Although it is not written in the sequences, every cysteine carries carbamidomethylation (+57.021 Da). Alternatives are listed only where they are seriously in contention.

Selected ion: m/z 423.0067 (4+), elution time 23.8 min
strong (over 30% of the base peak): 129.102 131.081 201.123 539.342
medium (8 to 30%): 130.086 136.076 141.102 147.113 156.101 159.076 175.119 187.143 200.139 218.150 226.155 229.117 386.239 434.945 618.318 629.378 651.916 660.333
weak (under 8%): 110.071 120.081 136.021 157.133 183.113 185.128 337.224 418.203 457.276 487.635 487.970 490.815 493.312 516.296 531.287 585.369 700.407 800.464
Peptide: DISAPKPGPLKKAPAAK [firm]
Calculated monoisotopic mass: 1687.9985 Da
Precursor error: -0.5 ppm
Explained intensity: 73%
Protein: Cytoskeleton-associated protein 5 (CKAP5, Q14008)
Explained peaks: 129.102 is y1-18; 130.086 is y1-17; 131.081 is internal SA-28; 147.113 is y1; 159.076 is internal SA; 200.139 is y2-18; 201.123 is a2; 218.150 is y2; 226.155 is internal PK; 229.117 is b2; 386.239 is y4; 434.945 is y13(3+); 457.276 is y5; 487.635 is y15(3+); 487.970 is y15(3+) isotope; 490.815 is y10(2+); 493.312 is internal PGPLK; 539.342 is y11(2+); 585.369 is y6; 651.916 is y13(2+)

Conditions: The analysed material came from Homo sapiens. Sample conditions: treatment: untreated. Proteins were subjected to digestion with trypsin. Spectra were acquired by HCD fragmentation; the instrument was Orbitrap Exploris 240.